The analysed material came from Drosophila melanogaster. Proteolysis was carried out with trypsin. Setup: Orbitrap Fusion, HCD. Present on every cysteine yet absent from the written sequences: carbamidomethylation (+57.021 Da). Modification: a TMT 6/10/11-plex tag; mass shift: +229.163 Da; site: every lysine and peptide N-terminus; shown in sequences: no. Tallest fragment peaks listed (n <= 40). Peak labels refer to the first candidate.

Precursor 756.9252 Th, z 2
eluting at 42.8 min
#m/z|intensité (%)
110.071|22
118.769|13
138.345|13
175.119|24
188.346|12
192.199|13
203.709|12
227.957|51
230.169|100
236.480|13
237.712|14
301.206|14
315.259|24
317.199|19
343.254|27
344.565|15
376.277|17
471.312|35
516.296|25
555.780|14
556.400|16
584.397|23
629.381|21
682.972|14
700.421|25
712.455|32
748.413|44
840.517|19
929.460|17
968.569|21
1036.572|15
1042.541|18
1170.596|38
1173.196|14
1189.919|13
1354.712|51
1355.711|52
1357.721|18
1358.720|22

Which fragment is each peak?
- y1, 175.12
- y7, 929.46
- y8, 1042.54
- y9, 1170.60
- b1, 343.25
- b2, 471.31
- b3, 584.40
- b4, 712.46
- b5, 840.52
- b6, 968.57
- a1, 315.26
- a3, 556.40
- precursor-NH3(2+), 748.41
- cleaved tag, 230.17

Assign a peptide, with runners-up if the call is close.
LQLQQQQQNR
Confidence: very high, 99%

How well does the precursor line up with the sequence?
Since the calculated m/z is 756.9258, the error works out to -0.8 ppm.

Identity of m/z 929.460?
The identity of the m/z 929.460 peak is y7: the last 7 residues (QQQQQNR), charge 1+.

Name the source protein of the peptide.
FERM, ARHGEF and pleckstrin domain-containing protein 1 (Cdep, Q2M1E6), residues 1016 to 1025.